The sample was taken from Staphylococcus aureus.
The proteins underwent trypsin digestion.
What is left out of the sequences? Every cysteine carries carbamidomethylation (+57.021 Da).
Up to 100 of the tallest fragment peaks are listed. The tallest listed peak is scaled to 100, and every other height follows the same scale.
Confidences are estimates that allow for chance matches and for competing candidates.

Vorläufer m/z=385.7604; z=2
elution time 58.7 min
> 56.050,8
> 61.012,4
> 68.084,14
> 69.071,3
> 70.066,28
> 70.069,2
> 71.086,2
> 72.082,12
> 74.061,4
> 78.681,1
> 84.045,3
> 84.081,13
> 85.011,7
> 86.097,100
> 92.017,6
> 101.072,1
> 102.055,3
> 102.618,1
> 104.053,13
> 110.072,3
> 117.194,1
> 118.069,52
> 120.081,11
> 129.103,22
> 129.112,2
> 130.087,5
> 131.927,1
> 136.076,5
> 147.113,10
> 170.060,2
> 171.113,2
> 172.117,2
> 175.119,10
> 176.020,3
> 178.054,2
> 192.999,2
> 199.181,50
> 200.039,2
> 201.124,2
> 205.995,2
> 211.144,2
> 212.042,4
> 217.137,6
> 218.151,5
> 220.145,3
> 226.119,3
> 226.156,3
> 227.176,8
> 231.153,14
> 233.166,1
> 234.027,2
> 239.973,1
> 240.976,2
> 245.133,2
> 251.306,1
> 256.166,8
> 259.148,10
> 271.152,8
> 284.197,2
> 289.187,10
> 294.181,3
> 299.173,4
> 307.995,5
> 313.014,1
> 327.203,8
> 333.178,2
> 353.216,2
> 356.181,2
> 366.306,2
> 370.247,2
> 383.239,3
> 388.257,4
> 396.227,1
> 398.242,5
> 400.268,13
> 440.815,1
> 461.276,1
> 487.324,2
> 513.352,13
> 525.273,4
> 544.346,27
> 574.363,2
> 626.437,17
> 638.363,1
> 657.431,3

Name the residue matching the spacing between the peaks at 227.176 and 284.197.
Peak-to-peak difference 57.021; matches glycine (G), residue mass 57.021.

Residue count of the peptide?
It contains 8 residues.

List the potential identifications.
{"LIGVVAAK": "99%"}

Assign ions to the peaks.
72.082 imm V
84.081 imm K-NH3
86.097 imm L/I
129.103 y1-H2O
130.087 y1-NH3
147.113 y1
199.181 a2
201.124 y2-NH3
218.151 y2
227.176 b2
256.166 internal GVV
284.197 b3
289.187 y3
327.203 internal GVVA
370.247 y4-H2O
388.257 y4
487.324 y5
544.346 y6
657.431 y7

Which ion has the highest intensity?
The annotation at m/z 86.097 is imm L/I, which stands for the immonium ion of leucine or isoleucine.

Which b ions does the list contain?
b2 and b3.

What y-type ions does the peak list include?
y1, y2, y3, y4, y5, y6 and y7.